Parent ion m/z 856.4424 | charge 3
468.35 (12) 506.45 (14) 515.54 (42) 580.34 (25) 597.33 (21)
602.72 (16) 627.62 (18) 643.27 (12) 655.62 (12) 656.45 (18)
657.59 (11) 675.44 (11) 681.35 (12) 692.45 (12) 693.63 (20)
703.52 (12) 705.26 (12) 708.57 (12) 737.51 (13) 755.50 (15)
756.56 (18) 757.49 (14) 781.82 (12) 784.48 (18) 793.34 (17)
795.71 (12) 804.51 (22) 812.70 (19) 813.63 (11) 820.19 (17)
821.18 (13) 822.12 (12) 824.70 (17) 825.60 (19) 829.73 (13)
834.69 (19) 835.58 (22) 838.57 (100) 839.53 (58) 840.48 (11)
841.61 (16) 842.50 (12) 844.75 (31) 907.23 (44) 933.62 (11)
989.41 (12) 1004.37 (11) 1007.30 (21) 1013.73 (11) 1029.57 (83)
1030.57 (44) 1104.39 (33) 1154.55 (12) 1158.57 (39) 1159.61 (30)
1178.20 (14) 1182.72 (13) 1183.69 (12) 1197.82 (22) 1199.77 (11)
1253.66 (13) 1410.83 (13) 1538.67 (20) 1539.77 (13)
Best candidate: VLDGAVTVLDAQAGVEPQTENVWR (0.99)
Modifications: none
Precursor mass error: +1.0 ppm
Explained intensity: 40%
Bonds covered: 11 of 23
Neutral mass: 2566.305 Da
Residues the ladder does not order: V1-L2, D3-V6, L9-Q12, G14-V15, P17-Q18, E20-V22, W23-R24
Marked peaks: 515.54 -> y8(2+) | 627.62 -> b13(2+) | 656.45 -> b7 | 693.63 -> y12(2+) | 703.52 -> y5 | 737.51 -> b8-H2O | 755.50 -> b8 | 804.51 -> y6 | 841.61 -> y15-H2O(2+) | 907.23 -> y16(2+) | 1007.30 -> y18(2+) | 1029.57 -> y8 | 1030.57 -> y8+i | 1104.39 -> b22(2+) | 1158.57 -> y9 | 1159.61 -> y9+i | 1178.20 -> y22(2+) | 1182.72 -> b12 | 1183.69 -> b12+i | 1253.66 -> b13

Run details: The protease here was trypsin. Recorded with CID fragmentation (instrument: LTQ Orbitrap Velos). Fragment m/z values are accurate only to about 0.5.